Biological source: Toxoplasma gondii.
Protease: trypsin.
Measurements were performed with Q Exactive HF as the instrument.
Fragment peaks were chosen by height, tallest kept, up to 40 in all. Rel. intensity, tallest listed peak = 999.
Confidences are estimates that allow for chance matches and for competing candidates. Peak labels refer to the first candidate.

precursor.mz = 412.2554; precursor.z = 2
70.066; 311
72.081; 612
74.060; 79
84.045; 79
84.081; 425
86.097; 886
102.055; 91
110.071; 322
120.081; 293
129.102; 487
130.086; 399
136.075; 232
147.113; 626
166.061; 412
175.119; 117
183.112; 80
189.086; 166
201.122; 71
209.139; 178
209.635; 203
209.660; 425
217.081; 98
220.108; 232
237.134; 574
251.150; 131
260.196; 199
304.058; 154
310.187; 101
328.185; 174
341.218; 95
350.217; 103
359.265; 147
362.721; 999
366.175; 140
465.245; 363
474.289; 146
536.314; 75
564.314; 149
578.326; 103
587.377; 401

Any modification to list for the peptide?
No.

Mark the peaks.
y1 +K at 147.113; y2 +L at 260.196; y3 +V at 359.265; y4 +D at 474.289; y5 +L at 587.377; y6^2 +H at 362.721; b2 +VH at 237.134; b3 +L at 350.217; b4 +D at 465.245; b5 +V at 564.314; y1-18 at 129.102; y1-17 at 130.086; a2 at 209.139; a5 at 536.314; internal-HL at 251.150; internal-LDV at 328.185; internal-HLD at 366.175; imm. V at 72.081; imm. K-17 at 84.081; imm. L/I at 86.097; imm. H at 110.071

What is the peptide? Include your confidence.
1. VHLDVLK	0.98

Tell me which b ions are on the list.
b2, b3, b4 and b5.